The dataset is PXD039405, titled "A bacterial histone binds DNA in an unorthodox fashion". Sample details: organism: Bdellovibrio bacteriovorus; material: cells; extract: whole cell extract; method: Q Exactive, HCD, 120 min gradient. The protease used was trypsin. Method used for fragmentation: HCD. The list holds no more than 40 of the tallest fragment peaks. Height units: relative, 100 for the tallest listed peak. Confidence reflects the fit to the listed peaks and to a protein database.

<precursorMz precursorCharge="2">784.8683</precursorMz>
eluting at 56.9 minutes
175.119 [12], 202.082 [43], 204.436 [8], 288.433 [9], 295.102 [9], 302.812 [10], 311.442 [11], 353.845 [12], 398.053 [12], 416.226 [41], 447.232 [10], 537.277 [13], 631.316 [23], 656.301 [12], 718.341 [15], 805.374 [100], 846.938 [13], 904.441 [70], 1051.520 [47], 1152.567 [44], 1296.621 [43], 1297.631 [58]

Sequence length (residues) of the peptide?
The peptide has 16 residues.

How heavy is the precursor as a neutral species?
A neutral mass of 1567.722 Da follows from (m/z − 1.00728) × 2.

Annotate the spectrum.
175.119 y1; 416.226 y4; 631.316 y6; 718.341 y7; 805.374 y8; 904.441 y9; 1051.520 y10; 1152.567 y11; 1296.621 y13; 202.082 b2; 1297.631 y13 13C

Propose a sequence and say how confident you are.
NSAGSTFVSSTNPGSR (prob. 99%)

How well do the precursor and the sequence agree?
Compared with the calculated m/z (784.8686), the error amounts to -0.4 ppm.

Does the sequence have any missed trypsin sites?
No, none.

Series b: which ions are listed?
b2.